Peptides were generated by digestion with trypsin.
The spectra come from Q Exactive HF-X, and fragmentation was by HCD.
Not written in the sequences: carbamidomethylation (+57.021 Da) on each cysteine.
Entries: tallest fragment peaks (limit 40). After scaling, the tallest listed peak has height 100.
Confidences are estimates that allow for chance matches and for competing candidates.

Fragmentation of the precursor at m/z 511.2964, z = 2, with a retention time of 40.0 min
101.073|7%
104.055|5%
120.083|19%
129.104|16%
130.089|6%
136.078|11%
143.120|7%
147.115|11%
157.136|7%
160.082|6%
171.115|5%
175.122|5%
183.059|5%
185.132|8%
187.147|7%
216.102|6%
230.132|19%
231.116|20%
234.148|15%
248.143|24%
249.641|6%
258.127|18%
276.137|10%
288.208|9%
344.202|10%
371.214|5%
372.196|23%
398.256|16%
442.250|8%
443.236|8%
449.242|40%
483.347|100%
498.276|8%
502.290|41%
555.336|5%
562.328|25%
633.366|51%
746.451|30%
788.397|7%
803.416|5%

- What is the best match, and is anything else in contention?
  QFIAISQSK
Conf.: high

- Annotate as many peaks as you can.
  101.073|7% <a1>
104.055|5% <n/a>
120.083|19% <imm. F>
129.104|16% <y1-H2O>
130.089|6% <y1-NH3>
136.078|11% <n/a>
143.120|7% <n/a>
147.115|11% <y1>
157.136|7% <int IA-CO>
160.082|6% <n/a>
171.115|5% <n/a>
175.122|5% <n/a>
183.059|5% <n/a>
185.132|8% <int IA>
187.147|7% <n/a>
216.102|6% <int SQ>
230.132|19% <n/a>
231.116|20% <n/a>
234.148|15% <y2>
248.143|24% <a2>
249.641|6% <n/a>
258.127|18% <b2-H2O>
276.137|10% <b2>
288.208|9% <n/a>
344.202|10% <y3-H2O>
371.214|5% <b3-H2O>
372.196|23% <b3-NH3>
398.256|16% <n/a>
442.250|8% <b4-H2O>
443.236|8% <b4-NH3>
449.242|40% <y4>
483.347|100% <n/a>
498.276|8% <n/a>
502.290|41% <prec-H2O 2+>
555.336|5% <b5-H2O>
562.328|25% <y5>
633.366|51% <y6>
746.451|30% <y7>
788.397|7% <n/a>
803.416|5% <n/a>

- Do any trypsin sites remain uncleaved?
  There are none.